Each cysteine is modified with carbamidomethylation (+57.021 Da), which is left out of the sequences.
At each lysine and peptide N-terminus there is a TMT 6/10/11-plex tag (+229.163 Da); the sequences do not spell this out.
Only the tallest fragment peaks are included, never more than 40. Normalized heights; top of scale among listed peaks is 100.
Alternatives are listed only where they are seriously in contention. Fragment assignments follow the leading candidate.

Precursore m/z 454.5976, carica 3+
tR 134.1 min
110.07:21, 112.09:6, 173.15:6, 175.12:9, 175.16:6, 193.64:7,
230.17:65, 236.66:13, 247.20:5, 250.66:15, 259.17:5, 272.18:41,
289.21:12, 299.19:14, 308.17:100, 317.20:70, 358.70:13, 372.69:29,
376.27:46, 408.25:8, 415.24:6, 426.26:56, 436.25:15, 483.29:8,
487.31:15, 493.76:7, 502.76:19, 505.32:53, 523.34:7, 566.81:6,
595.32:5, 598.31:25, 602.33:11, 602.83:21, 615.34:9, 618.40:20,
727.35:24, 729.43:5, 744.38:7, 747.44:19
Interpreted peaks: 376.27 is y(1) +K, 505.32 is y(2) +E, 618.40 is y(3) +I, 747.44 is y(4) +E, 193.64 is b(1)^2+ +R, 250.66 is b(2)^2+ +N, 615.34 is b(3) +D, 308.17 is b(3)^2+, 744.38 is b(4) +E, 372.69 is b(4)^2+, 493.76 is b(6)^2+ +IE, 487.31 is y(2)-H2O, 729.43 is y(4)-H2O, 483.29 is b(2)-NH3, 598.31 is b(3)-NH3, 727.35 is b(4)-NH3, 112.09 is R-NH3 immonium, 230.17 is whole tag
Candidate: RNDEIEK
Confidence: near certain, 99%
Other candidates: n/a
Mods: only the fixed ones; Formula: C52[13C]8H102N14[15N]2O19; Share of listed intensity explained: 56%; Backbone bonds with an ion: 6 of 6; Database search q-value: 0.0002; Stretches of unproven order: none

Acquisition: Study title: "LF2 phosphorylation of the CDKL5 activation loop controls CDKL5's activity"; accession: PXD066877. The sample originates from Chlamydomonas reinhardtii. Sample conditions: method: TMT 6-plex, Q Exactive Plus. The digestion used trypsin. Which fragmentation method? HCD.